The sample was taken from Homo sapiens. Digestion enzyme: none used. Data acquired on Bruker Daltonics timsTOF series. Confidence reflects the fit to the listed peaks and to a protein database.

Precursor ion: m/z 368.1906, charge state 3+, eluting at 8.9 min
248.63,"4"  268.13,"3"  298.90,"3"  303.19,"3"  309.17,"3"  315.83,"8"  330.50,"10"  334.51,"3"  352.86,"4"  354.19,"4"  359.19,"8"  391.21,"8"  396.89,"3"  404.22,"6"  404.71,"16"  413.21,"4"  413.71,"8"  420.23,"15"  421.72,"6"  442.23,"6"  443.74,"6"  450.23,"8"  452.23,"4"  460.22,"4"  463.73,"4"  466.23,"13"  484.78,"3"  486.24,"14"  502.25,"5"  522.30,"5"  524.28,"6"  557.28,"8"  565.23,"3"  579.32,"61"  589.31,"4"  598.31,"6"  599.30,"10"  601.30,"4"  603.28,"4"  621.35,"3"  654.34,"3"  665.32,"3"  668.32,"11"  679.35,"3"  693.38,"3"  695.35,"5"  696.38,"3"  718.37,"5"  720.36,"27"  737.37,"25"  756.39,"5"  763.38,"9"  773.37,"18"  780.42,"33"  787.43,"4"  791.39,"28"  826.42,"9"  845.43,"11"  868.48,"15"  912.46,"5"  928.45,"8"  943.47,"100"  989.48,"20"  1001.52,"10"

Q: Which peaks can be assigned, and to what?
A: y4 at 522.30, y5 +G at 579.32, y7 +EH at 845.43, y8 +R at 1001.52, y8³⁺ at 334.51, b6 at 737.37, b7²⁺ +A at 404.71, b8²⁺ +Y at 486.24, b7-NH3 at 791.39, internal RAY at 391.21

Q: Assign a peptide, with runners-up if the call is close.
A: TREHGRAYL - 99%